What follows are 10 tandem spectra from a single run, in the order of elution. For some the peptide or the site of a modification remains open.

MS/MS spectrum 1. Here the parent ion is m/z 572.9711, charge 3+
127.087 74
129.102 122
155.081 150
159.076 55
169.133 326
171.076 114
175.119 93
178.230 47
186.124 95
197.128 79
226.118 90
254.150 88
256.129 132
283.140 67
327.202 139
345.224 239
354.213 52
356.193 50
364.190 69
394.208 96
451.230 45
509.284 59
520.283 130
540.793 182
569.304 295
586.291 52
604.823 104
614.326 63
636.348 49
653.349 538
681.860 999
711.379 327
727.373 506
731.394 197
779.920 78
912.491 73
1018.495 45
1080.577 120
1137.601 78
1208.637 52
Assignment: TGPVGPAGPAGKP(+15.99)GPDGLR (prob. 0.75); something unlisted (prob. 0.25)
Peaks accounted for: {"127.087": "int(GP-28)", "155.081": "int(GP)", "159.076": "b2", "169.133": "int(PV-28)", "171.076": "int(P(+15.99)G)", "175.119": "y1", "186.124": "int(GK)", "197.128": "int(PV)", "226.118": "int(GPA)", "254.150": "int(GPV)", "256.129": "b3", "283.140": "int(GPAG)", "345.224": "y3", "354.213": "int(PAGK)", "356.193": "int(GKP(+15.99)G)", "364.190": "y7^2+", "394.208": "b5-18", "451.230": "int(PAGPAG)", "520.283": "y17^3+", "540.793": "y11^2+", "569.304": "y12^2+", "604.823": "y13^2+", "614.326": "y6", "653.349": "y14^2+", "681.860": "y15^2+", "727.373": "y7", "731.394": "y16^2+", "779.920": "y17^2+", "912.491": "y9", "1080.577": "y11", "1137.601": "y12", "1208.637": "y13"}

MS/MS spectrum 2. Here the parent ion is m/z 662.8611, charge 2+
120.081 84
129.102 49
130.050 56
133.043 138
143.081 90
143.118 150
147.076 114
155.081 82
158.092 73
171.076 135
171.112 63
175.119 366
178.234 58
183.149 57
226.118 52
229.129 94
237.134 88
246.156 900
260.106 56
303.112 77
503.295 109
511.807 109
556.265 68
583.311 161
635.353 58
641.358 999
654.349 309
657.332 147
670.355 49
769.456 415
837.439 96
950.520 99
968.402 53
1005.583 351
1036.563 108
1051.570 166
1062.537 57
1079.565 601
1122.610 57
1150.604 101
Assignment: (+43.01)-VC(+57.02)PRPLALEAR (prob. 0.85); something unlisted (prob. 0.15)
Peaks accounted for: {"133.043": "imm. C(cam)", "143.081": "b1", "158.092": "y1-17", "175.119": "y1", "229.129": "y2-17", "246.156": "y2", "303.112": "b2", "503.295": "y9-17^2+", "511.807": "y9^2+", "556.265": "b4", "583.311": "y10-17^2+", "654.349": "prec-17^2+", "769.456": "y7", "837.439": "b7", "950.520": "b8", "1005.583": "y9-17", "1051.570": "a9", "1062.537": "b9-17", "1079.565": "b9", "1122.610": "a10", "1150.604": "b10"}

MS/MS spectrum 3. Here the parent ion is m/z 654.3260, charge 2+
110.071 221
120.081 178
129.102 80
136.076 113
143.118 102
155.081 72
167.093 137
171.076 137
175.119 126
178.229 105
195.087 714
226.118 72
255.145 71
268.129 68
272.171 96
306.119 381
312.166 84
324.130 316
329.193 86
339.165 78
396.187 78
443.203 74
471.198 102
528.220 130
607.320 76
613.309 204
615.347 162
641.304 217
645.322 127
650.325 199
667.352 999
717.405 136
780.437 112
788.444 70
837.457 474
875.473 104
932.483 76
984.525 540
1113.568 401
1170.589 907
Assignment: GIDM(+15.99)SAFAGLGPR (prob. 0.85); something unlisted (prob. 0.15)
Peaks accounted for: {"120.081": "imm. F", "143.118": "a2", "175.119": "y1", "255.145": "y2-17", "268.129": "b3-18", "272.171": "y2", "312.166": "y3-17", "329.193": "y3", "645.322": "prec-18^2+", "717.405": "y7", "788.444": "y8", "875.473": "y9"}

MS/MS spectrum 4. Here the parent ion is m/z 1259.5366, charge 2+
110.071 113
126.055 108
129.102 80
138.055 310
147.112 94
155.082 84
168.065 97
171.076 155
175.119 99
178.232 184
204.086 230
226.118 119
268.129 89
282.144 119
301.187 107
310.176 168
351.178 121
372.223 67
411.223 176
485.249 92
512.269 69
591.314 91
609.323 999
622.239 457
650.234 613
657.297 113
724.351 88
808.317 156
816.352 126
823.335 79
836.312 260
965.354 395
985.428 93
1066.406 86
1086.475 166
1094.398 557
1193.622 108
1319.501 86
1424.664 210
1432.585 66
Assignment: C(+57.02)Q(-17.03)PSGHWEEPQITC(+57.02)TDPTTYK (prob. 0.70); something unlisted (prob. 0.30)
Peaks accounted for: {"110.071": "imm. H", "129.102": "y1-18", "147.112": "y1", "226.118": "int(PQ)", "310.176": "y2", "411.223": "y3", "512.269": "y4", "591.314": "y5-18", "609.323": "y5", "622.239": "a6", "650.234": "b6", "724.351": "y6", "808.317": "a7", "836.312": "b7", "965.354": "b8", "985.428": "y8", "1066.406": "a9", "1086.475": "y9", "1094.398": "b9", "1319.501": "b11", "1424.664": "y12", "1432.585": "b12"}

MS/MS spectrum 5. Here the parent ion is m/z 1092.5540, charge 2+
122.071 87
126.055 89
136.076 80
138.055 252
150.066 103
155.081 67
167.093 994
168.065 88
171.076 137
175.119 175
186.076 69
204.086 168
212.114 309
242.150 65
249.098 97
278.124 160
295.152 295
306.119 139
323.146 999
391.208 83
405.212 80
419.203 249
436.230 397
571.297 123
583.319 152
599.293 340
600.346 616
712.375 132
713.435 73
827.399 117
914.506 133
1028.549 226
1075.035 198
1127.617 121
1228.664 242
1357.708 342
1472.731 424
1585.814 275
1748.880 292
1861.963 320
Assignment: (+57.02)-HQLYIDETVNSNIPTNLR (prob. 0.65); H(+57.02)QLYIDETVNSNIPTNLR (prob. 0.10); something unlisted (prob. 0.25)
The fragments leave the site open.
Peaks accounted for, taking the likeliest candidate: {"136.076": "imm. Y", "167.093": "a1", "175.119": "y1", "242.150": "int(QL)", "295.152": "a2", "306.119": "b2-17", "323.146": "b2", "405.212": "int(QLY)", "419.203": "b3-17", "436.230": "b3", "571.297": "a4", "583.319": "y5-17", "599.293": "b4", "600.346": "y5", "712.375": "b5", "713.435": "y6", "827.399": "b6", "914.506": "y8", "1028.549": "y9", "1127.617": "y10", "1228.664": "y11", "1357.708": "y12", "1472.731": "y13", "1585.814": "y14", "1748.880": "y15", "1861.963": "y16"}

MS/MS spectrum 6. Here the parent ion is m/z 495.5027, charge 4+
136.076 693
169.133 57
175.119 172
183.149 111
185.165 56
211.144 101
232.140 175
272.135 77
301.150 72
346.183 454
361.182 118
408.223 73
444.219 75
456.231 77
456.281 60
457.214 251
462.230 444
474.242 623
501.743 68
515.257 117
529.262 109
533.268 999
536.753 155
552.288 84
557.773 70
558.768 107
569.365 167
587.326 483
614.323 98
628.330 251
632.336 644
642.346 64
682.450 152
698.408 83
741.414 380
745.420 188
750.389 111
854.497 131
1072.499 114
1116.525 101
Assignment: IPPVNTNLENLYLQGNR with an aluminium ion in place of three protons (+23.958 Da) (unlocalised) (prob. 0.40); something unlisted (prob. 0.60)
Peaks accounted for: {"136.076": "imm. Y", "175.119": "y1", "183.149": "a2", "211.144": "b2", "272.135": "y2-17", "346.183": "y3", "408.223": "int(PPVN)", "456.231": "y4-18", "457.214": "y4-17", "462.230": "int(YLQG)", "474.242": "y4", "587.326": "y5", "750.389": "y6", "1116.525": "b10"}

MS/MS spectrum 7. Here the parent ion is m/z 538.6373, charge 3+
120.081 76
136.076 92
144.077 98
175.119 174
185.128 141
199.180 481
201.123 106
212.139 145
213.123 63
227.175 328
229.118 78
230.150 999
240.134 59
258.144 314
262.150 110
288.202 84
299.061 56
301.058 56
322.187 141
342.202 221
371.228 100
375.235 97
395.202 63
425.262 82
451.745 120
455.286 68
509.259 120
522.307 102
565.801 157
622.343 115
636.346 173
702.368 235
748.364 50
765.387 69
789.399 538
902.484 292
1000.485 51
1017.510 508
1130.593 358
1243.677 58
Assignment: (+57.02)-SLILLDLSYNHLR (prob. 0.65); something unlisted (prob. 0.35)
Peaks accounted for: {"136.076": "imm. Y", "175.119": "y1", "199.180": "int(LI-28)", "201.123": "int(LS)", "227.175": "int(LI)", "229.118": "int(LD)", "230.150": "a2", "240.134": "b2-18", "258.144": "b2", "288.202": "y2", "342.202": "int(LLD)", "371.228": "b3", "395.202": "y6^2+", "425.262": "y3", "451.745": "y7^2+", "455.286": "int(ILLD)", "509.259": "y8^2+", "565.801": "y9^2+", "622.343": "y10^2+", "702.368": "y5", "789.399": "y6", "902.484": "y7", "1000.485": "y8-17", "1017.510": "y8", "1130.593": "y9", "1243.677": "y10"}

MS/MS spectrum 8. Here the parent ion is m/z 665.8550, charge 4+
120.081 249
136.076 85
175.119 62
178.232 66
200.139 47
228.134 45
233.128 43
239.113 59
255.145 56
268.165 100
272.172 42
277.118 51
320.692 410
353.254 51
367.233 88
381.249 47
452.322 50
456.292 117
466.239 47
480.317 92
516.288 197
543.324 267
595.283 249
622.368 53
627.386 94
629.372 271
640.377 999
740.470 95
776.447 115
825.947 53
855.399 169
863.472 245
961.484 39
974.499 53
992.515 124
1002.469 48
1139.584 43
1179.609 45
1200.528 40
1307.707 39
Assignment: LPGLVFLYM(+15.99)EKN(+0.98)QLEEVPSALPR (prob. 0.60); LPGLVFLYM(+15.99)EKNQ(+0.98)LEEVPSALPR (prob. 0.25); something unlisted (prob. 0.15)
The fragments leave the site open.
Peaks accounted for, taking the likeliest candidate: {"120.081": "imm. F", "136.076": "imm. Y", "175.119": "y1", "255.145": "y2-17", "268.165": "b3", "272.172": "y2", "320.692": "y6^2+", "353.254": "a4", "367.233": "int(PGLV)", "381.249": "b4", "452.322": "a5", "456.292": "y4", "480.317": "b5", "543.324": "y5", "622.368": "y6-18", "627.386": "b6", "640.377": "y6", "740.470": "b7", "961.484": "b16^2+", "1179.609": "b10", "1307.707": "b11"}

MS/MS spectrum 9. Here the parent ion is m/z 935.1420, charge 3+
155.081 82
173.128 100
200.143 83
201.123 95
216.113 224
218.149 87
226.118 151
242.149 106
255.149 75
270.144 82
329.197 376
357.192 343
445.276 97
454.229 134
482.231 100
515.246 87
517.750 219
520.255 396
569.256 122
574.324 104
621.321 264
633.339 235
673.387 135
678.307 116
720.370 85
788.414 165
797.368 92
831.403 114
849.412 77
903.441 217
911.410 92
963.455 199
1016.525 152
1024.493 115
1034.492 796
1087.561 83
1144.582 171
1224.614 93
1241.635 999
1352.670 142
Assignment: (+57.02)-WLYLSENALSSLQPGALDDVENLAK (prob. 0.75); something unlisted (prob. 0.25)
Peaks accounted for: {"155.081": "int(PG)", "201.123": "y2-17", "216.113": "a1", "218.149": "y2", "226.118": "int(QP)", "242.149": "int(LQ)", "329.197": "a2", "357.192": "b2", "445.276": "y4", "454.229": "int(PGALD)", "520.255": "b3", "569.256": "int(PGALDD)", "574.324": "y5", "621.321": "y12^2+", "633.339": "b4", "673.387": "y6", "720.370": "b5", "788.414": "y7", "831.403": "b6-18", "849.412": "b6", "903.441": "y8", "963.455": "b7", "1016.525": "y9", "1034.492": "b8", "1087.561": "y10", "1144.582": "y11", "1224.614": "y12-17", "1241.635": "y12", "1352.670": "y13-17"}

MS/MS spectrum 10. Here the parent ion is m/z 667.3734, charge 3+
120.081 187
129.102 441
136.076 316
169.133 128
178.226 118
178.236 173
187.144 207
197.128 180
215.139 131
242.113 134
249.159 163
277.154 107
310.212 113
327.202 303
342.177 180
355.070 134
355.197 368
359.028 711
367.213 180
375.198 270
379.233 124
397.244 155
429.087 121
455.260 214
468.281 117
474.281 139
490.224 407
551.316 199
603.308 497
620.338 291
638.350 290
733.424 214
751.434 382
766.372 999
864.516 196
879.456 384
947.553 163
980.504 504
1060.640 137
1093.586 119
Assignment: no peptide assigned

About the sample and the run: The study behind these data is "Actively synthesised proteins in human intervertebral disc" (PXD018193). This sample is of Homo sapiens origin. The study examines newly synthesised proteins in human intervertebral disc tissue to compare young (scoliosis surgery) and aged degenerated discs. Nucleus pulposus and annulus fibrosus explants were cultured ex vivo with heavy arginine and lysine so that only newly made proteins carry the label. Sample details: material: annulus fibrosus; treatment: ex vivo explant culture with heavy arginine and lysine in hypoxia (1% oxygen); time: 7 days; medium: arginine- and lysine-free alpha-MEM with 10% dialysed FBS, Arg6 and Lys4. Digestion protease: trypsin. Instrument = Orbitrap Fusion Lumos; fragmentation = HCD.